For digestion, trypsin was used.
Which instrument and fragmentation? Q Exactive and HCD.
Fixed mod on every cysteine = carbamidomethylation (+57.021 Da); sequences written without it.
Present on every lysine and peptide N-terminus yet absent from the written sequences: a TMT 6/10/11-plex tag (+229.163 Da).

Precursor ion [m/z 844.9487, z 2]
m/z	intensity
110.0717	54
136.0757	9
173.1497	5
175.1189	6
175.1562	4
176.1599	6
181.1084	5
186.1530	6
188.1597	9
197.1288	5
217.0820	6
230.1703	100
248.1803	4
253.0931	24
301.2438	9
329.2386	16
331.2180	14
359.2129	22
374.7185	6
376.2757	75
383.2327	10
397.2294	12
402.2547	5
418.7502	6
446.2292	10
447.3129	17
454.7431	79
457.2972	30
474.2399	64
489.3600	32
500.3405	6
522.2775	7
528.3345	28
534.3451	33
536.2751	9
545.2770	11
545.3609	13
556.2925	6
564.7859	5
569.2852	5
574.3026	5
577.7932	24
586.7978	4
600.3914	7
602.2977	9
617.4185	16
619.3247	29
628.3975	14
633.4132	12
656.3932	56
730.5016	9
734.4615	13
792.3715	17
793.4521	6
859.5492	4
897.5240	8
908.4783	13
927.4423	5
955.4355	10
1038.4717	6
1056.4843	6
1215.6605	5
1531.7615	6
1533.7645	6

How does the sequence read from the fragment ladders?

Precursor m/z 844.9487 at 2+ works out to 1687.883 Da neutral mass.

y series | from C-terminus | start H2O + H+ (19.018):
y1 376.2757: +357.2579 = K(+229.16)
y2 447.3129: +71.0372 = A
y3 534.3451: +87.0322 = S
y4 633.4132: +99.0681 = V
y5 734.4615: +101.0483 = T
y6 897.5240: +163.0625 = Y
y ion 1215.6605: +318.1365 = an open gap
Between the last y ion and the whole peptide (MH+): 473.23 = a gap that could be D + E, after taking off the terminal +229.16

b series, N-terminal residue first, counted from a proton (1.007):
b1 359.2129: +358.2056 = E with the terminal +229.16
b2 474.2399: +115.0270 = D
b3 545.2770: +71.0371 = A
b4 602.2977: +57.0207 = G
b5 792.3715: +190.0738 = W(+3.99)
b6 955.4355: +163.0640 = Y
b7 1056.4843: +101.0488 = T

The matched sequence, EDAGW[Trp->Kynurenin]YTVSAK, has a theoretical mass of 1687.882 Da.

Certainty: high, 90%
Ion assignments:
y1 +K	376.2757
y2 +A	447.3129
y3 +S	534.3451
y4 +V	633.4132
y5 +T	734.4615
y6 +Y	897.5240
y9 +AGW[Trp->Kynurenin]	1215.6605
b1 +E	359.2129
b2 +D	474.2399
b3 +A	545.2770
b4 +G	602.2977
b5 +W[Trp->Kynurenin]	792.3715
b6 +Y	955.4355
b7 +T	1056.4843
b7-H2O	1038.4717
a1	331.2180
a4	574.3026
a6	927.4423
Imm-Y	136.0757
intact tag	230.1703